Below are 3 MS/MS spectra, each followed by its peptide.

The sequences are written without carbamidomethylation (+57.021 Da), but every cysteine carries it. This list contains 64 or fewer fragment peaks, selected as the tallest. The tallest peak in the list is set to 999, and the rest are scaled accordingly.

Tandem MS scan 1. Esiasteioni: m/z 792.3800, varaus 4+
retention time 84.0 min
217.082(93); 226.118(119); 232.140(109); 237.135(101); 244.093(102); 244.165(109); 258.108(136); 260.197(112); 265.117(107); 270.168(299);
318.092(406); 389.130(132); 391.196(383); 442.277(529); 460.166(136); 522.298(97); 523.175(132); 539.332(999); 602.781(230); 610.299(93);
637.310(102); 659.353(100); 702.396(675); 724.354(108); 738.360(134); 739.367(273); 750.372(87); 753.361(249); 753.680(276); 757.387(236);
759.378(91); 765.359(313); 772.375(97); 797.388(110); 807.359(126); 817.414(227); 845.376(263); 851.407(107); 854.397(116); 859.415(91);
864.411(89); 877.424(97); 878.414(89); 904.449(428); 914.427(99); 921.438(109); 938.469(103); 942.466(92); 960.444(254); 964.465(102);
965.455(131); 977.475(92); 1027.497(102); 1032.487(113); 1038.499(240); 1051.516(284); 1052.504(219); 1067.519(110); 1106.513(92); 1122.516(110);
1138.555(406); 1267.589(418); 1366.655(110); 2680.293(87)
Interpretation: [Carbamyl]-KSGDAAIVDMVPGKPMCVESFSDYPPLGR
How sure: 0.90
Marked peaks:
y2 232.140
int(GDA) 244.093
int(DAA) 258.108
y5++ 270.168
int(PMC) 389.130
y4 442.277
y5-NH3 522.298
y5 539.332
y6 702.396
y7 817.414
y8 904.449
y9 1051.516
y10 1138.555
y11 1267.589
y12 1366.655

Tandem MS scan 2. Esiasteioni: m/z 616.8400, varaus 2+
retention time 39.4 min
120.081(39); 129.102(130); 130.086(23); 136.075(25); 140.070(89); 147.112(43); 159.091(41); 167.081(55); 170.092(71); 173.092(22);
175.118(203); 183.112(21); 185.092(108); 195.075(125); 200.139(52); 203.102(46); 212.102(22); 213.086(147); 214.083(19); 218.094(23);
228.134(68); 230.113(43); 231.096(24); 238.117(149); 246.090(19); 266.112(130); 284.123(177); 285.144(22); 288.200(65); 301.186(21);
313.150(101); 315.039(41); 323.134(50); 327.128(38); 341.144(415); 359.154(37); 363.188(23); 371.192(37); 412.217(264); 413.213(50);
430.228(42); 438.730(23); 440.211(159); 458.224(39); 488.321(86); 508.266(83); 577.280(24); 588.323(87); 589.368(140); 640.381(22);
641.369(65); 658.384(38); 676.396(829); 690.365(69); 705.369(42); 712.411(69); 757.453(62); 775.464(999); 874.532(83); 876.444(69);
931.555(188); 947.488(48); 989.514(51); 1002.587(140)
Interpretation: ETAGVVSTSLIR
How sure: 0.99
Marked peaks:
int(TA) 173.092
y1 175.118
a2 203.102
int(TAG-H2O) 212.102
b2-H2O 213.086
int(AGV) 228.134
int(TAG) 230.113
b2 231.096
b3-H2O 284.123
y2 288.200
b4-H2O 341.144
b4 359.154
a5 430.228
b5-H2O 440.211
b5 458.224
y4 488.321
y5 589.368
y6-H2O 658.384
y6 676.396
y7-H2O 757.453
y7 775.464
y8 874.532
y9 931.555
y10 1002.587

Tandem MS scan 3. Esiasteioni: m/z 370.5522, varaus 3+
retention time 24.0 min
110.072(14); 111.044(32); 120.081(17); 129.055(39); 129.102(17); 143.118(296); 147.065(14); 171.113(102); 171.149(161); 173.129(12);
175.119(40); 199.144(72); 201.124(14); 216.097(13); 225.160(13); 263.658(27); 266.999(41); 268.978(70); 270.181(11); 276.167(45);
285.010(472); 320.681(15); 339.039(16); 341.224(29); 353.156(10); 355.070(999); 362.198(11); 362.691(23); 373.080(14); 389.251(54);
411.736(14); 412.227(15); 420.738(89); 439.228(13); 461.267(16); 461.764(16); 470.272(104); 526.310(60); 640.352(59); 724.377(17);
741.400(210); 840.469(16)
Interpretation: AVVVTNHITR
How sure: 0.99
Marked peaks:
Imm-H 110.072
a2 143.118
b2 171.113
y1 175.119
y4++ 263.658
b3 270.181
y2 276.167
y5++ 320.681
int(TNH) 353.156
y6-H2O++ 362.198
y6-NH3++ 362.691
y3 389.251
y7-H2O++ 411.736
y7-NH3++ 412.227
y7++ 420.738
y8-H2O++ 461.267
y8-NH3++ 461.764
y8++ 470.272
y4 526.310
y5 640.352
y6-NH3 724.377
y6 741.400
y7 840.469

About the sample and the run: In terms of species, the sample is from Homo sapiens. These are HCD spectra.